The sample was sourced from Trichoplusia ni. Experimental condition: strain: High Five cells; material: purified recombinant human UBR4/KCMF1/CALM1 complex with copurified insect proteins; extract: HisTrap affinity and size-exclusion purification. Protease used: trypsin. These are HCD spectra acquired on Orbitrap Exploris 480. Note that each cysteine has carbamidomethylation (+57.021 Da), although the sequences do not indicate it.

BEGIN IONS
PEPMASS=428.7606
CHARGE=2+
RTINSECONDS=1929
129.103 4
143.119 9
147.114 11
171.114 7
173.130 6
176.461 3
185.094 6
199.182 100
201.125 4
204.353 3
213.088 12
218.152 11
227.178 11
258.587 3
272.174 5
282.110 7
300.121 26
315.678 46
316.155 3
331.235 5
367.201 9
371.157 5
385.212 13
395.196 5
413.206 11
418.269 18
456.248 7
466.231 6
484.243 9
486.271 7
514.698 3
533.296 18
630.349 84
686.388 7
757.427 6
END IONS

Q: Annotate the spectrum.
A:
* 147.11 = y_1
* 218.15 = y_2
* 331.24 = y_3
* 418.27 = y_4
* 533.30 = y_5
* 630.35 = y_6
* 315.68 = y_6^2
* 227.18 = b_2
* 129.10 = y_1-H2O
* 201.13 = y_2-NH3
* 199.18 = a_2
* 185.09 = int. PD-CO
* 213.09 = int. PD
* 282.11 = int. PDS-H2O
* 300.12 = int. PDS
* 413.21 = int. IPDS
* 484.24 = int. PDSIA

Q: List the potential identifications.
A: LIPDSIAK
Estimated confidence: 0.99
Other contenders: none close

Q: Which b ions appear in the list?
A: b2.